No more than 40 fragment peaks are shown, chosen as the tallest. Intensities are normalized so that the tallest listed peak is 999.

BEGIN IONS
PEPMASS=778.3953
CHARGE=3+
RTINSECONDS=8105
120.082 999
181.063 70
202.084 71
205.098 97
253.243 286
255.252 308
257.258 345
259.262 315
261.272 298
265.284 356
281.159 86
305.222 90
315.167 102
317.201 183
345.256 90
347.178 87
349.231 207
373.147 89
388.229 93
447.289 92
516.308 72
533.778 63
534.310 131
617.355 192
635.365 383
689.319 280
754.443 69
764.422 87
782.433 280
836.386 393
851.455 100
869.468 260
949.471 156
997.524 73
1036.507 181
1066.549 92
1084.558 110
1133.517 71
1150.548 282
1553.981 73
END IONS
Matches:
1. (tmtpro)-AASTFSQSVNSLFGEDNVR (secure, 99%)
Mods: a TMTpro tag on the N-terminus
Formula: C94[13C]7H158N26[15N]2O35
Theoretical neutral mass: 2332.1620 Da
Explained intensity: 59%
Protein's organism: Cricetulus griseus
Residues the ladder does not order: A1-A2, S3-T4, G14-D16, N17-R19
Peak identities: 120.082 -> imm. F, 205.098 -> internal-FG, 315.167 -> internal-QSV, 388.229 -> y3, 447.289 -> b2, 516.308 -> b3-H2O, 617.355 -> b4-H2O, 635.365 -> b4, 689.319 -> y6, 754.443 -> a5, 764.422 -> b5-H2O, 782.433 -> b5, 836.386 -> y7, 851.455 -> b6-H2O, 869.468 -> b6, 949.471 -> y8, 997.524 -> b7, 1036.507 -> y9, 1066.549 -> b8-H2O, 1084.558 -> b8, 1133.517 -> y10-NH3, 1150.548 -> y10

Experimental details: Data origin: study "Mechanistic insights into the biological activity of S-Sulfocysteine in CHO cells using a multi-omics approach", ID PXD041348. Source organism: Cricetulus griseus. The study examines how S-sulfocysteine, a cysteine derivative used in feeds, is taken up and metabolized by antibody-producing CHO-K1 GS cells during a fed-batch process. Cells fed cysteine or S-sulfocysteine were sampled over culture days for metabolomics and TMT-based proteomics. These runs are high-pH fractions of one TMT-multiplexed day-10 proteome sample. Digestion: trypsin. MS used: timsTOF Pro.